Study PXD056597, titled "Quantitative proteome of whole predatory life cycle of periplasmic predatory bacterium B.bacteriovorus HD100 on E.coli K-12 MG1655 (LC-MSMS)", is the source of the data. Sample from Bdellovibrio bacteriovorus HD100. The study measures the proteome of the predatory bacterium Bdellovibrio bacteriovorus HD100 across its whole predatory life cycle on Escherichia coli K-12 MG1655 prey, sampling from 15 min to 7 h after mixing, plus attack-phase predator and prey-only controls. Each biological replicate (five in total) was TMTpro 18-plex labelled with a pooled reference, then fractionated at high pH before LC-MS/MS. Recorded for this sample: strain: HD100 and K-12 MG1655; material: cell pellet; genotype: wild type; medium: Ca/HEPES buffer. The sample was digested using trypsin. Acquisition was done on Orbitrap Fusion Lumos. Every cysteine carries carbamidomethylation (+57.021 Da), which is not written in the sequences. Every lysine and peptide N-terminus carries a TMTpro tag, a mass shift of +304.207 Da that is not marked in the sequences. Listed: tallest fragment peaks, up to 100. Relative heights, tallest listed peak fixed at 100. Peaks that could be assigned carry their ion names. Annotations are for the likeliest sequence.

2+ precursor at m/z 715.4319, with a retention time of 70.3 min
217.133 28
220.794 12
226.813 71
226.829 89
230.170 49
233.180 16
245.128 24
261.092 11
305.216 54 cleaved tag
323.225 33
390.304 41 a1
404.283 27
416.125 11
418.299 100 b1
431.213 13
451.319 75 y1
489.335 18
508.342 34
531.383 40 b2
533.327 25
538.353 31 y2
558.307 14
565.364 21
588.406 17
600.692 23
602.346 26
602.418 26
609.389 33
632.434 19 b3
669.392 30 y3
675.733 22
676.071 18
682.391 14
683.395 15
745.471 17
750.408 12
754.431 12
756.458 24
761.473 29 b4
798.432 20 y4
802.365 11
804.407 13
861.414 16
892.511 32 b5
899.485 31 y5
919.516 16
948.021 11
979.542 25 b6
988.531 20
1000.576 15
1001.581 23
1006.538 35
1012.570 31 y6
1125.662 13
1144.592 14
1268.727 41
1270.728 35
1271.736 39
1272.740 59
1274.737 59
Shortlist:
  ILTEMSK (prob. 99%)
Mods: only the fixed ones
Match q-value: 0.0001
From protein: Transcriptional regulator, MarR family (Bd1451, Q6MN15)
Protein positions: 86-92